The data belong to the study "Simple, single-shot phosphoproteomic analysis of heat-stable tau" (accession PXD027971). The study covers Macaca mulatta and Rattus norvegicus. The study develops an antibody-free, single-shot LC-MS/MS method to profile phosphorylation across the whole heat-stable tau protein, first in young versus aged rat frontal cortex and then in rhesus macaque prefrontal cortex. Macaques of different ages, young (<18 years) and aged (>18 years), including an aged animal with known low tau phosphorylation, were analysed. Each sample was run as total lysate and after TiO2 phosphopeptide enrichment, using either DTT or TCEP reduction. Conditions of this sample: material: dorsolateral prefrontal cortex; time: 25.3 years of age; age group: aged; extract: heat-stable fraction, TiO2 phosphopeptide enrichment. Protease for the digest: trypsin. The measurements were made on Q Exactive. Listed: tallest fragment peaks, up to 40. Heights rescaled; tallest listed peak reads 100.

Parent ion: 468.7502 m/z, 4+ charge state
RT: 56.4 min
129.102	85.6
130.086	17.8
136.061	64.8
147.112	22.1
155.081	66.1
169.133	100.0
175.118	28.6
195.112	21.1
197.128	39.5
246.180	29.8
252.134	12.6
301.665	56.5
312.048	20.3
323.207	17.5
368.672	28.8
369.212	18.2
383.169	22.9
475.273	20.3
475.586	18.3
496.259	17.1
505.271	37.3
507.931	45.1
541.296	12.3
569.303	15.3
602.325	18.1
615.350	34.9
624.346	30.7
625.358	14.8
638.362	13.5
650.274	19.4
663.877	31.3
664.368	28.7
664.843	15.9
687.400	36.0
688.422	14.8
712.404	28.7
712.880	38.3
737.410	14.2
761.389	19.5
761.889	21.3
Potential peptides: {"GPPVPPPPKHT(+79.97)PSKEVK": "95%"}
Molecular formula: C83H135N22O25P
Calculated monoisotopic mass: 1870.9706 Da
Mass error: +0.6 ppm
Matched intensity: 43%
Backbone bonds with an ion: 6 of 16
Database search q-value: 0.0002
Peaks accounted for:
* 129.102 = y1-H2O
* 155.081 = b2
* 507.931 = y13³⁺
* 687.400 = y6
* 615.350 = y11-H3PO4²⁺
* 663.877 = y12-H3PO4²⁺
* 624.346 = b7-H2O
* 246.180 = y2
* 712.404 = y13-H3PO4²⁺
* 147.112 = y1
* 761.889 = y13²⁺ isotope
* 761.389 = y13²⁺
* 130.086 = y1-NH3
* 323.207 = internal-PPK
* 252.134 = b3
* 541.296 = internal-PSKEV